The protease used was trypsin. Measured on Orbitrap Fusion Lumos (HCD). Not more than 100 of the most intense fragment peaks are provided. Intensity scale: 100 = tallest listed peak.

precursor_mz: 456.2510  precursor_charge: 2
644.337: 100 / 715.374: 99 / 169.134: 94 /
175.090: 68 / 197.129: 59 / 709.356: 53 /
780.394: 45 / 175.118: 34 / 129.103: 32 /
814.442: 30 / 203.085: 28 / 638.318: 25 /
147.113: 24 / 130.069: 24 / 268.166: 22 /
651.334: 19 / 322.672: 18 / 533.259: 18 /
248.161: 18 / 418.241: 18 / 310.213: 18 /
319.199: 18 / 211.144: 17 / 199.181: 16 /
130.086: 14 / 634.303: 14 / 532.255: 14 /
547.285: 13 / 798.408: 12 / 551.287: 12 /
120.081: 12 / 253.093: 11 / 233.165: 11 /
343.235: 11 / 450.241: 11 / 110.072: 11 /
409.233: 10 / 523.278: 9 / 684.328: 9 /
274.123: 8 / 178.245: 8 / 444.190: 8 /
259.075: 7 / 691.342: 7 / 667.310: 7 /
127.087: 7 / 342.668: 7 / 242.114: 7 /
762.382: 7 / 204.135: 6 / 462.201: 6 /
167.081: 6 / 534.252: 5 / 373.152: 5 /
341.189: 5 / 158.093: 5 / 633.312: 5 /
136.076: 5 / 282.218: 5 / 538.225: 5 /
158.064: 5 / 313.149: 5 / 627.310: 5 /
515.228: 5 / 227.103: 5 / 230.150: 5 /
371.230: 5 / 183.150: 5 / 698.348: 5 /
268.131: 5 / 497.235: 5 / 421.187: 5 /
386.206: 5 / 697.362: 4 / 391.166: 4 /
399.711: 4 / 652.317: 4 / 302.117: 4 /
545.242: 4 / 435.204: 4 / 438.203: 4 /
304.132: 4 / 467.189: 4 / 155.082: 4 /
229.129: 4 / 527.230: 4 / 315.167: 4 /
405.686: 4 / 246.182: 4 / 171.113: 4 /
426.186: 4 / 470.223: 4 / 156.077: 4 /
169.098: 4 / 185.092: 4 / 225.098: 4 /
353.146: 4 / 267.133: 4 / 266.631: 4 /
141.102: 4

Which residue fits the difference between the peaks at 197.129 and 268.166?
Here the gap is 71.037, a match for alanine (A) with its residue mass of 71.037.

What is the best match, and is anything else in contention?
* PVAPETAAR 99%

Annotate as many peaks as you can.
y1-NH3 158.093
a2 169.134
y1 175.118
b2 197.129
y2-NH3 229.129
b3 268.166
y6++ 322.672
y4 418.241
int(PETAA) 470.223
y5 547.285
y6-NH3 627.310
y6 644.337
y7-H2O 697.362
y7-NH3 698.348
y7 715.374
y8 814.442